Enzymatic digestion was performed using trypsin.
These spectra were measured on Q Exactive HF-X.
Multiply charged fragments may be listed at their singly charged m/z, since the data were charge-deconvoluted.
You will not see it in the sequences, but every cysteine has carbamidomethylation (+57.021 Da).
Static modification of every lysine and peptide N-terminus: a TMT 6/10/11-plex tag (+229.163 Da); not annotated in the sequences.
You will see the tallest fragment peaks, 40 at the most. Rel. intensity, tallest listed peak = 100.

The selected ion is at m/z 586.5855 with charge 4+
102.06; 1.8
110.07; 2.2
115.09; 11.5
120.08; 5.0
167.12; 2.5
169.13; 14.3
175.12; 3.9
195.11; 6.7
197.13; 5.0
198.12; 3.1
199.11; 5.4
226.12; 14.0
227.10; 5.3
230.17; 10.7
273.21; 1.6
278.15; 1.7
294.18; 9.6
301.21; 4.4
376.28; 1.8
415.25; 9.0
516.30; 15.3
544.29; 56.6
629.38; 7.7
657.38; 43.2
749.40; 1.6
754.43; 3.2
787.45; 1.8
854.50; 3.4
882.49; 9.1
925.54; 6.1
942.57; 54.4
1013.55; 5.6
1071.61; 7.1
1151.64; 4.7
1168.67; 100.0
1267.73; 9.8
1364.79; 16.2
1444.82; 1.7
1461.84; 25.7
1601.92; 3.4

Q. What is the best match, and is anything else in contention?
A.
1) ANELPQPPVPEPANAGKR [0.99]

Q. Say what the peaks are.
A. 102.06 E immonium, 167.12 PP-CO internal, 169.13 PV-CO internal, 175.12 y1, 195.11 PP internal, 197.13 PV internal, 198.12 PQ-CO internal, 199.11 PE-CO internal, 226.12 PQ internal, 227.10 PE internal, 230.17 tag ion, 273.21 a1, 294.18 PPV internal, 301.21 b1, 415.25 b2, 516.30 a3, 544.29 b3, 629.38 a4, 657.38 b4, 754.43 b5, 854.50 a6, 882.49 b6, 925.54 y7-NH3, 942.57 y7, 1013.55 y17-NH3++, 1071.61 y8, 1151.64 y9-NH3, 1168.67 y9, 1267.73 y10, 1364.79 y11, 1444.82 y12-NH3, 1461.84 y12

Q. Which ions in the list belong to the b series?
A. b1, b2, b3, b4, b5 and b6.

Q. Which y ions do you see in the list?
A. y1, y7, y8, y9, y10, y11 and y12.

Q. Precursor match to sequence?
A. Calc. m/z 586.5851, error +0.7 ppm.